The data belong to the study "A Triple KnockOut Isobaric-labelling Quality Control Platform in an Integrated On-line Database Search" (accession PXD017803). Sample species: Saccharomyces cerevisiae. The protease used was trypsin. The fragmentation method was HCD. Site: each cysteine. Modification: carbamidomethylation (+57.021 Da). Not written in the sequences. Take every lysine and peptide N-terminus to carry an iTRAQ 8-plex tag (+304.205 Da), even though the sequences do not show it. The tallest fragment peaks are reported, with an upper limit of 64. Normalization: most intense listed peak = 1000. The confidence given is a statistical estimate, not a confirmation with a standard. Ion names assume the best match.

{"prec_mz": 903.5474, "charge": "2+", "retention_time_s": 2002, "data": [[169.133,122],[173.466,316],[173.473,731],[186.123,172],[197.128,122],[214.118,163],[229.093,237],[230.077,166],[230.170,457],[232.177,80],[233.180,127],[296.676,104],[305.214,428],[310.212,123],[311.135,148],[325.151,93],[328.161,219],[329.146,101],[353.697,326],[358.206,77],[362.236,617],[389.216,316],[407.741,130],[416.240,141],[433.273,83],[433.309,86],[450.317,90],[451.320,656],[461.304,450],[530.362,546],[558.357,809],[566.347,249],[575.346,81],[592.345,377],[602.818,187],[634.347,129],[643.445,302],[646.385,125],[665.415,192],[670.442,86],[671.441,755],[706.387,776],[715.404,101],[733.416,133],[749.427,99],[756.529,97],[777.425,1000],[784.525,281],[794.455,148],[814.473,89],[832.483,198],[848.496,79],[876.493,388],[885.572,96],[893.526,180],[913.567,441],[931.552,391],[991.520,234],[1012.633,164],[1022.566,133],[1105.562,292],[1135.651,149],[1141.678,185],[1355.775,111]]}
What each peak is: 169.133 [internal-PV-CO] | 197.128 [internal-PV] | 305.214 [whole tag] | 310.212 [internal-PVL] | 362.236 [b1] | 433.309 [y1-H2O] | 451.320 [y1] | 530.362 [a3] | 558.357 [b3] | 566.347 [y2] | 643.445 [a4] | 665.415 [y3] | 671.441 [b4] | 756.529 [a5] | 777.425 [y4-NH3] | 784.525 [b5] | 794.455 [y4] | 876.493 [y5-NH3] | 885.572 [a6] | 893.526 [y5] | 913.567 [b6] | 1012.633 [b7] | 1022.566 [y6] | 1135.651 [y7] | 1141.678 [b8] | 1355.775 [b10]
Top candidate: GPVLLEVEVDK (confidence 0.99)
Formula: C68[13C]14H140N18[15N]2O24
Calculated monoisotopic mass: 1805.0760 Da
Precursor error: +2.4 ppm
From protein: Acetolactate synthase catalytic subunit, mitochondrial (ILV2, P07342)
Protein positions: 637-647
Residues whose order the peaks leave open: P2-V3